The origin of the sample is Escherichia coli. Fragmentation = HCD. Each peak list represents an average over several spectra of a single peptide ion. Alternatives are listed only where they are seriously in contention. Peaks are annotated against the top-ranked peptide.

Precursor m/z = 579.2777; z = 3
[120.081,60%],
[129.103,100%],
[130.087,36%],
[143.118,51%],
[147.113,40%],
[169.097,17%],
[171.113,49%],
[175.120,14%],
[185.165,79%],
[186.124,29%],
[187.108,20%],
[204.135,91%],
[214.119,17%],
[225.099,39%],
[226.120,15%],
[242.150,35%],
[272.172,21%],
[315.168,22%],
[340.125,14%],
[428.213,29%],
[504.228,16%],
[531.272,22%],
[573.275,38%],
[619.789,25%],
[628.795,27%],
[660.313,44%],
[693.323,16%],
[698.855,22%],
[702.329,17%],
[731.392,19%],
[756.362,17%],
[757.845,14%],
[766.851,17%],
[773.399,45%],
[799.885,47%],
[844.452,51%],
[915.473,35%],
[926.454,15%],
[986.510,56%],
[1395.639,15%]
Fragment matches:
- 129.103: y1-H2O
- 204.135: y2
- 120.081: imm F
- 799.885: y13++
- 147.113: y1
- 225.099: b2
- 573.275: parent-H2O+++
- 130.087: y1-NH3
- 186.124: y2-H2O
- 628.795: b10++
- 619.789: b10-H2O++
- 315.168: y3-H2O
- 698.855: y11++
- 187.108: y2-NH3
- 756.362: y12++
- 766.851: b12++
- 702.329: b11++
- 693.323: b11-H2O++
- 926.454: y8
- 757.845: b12-H2O++
- 340.125: b3
Call: HSDWQRPTFTFEGK (firm)
Modified residues: none | Share of listed intensity explained: 53% | Cleavages seen: 8 of 13 | Order taken from the database: W4-R6, P7-T10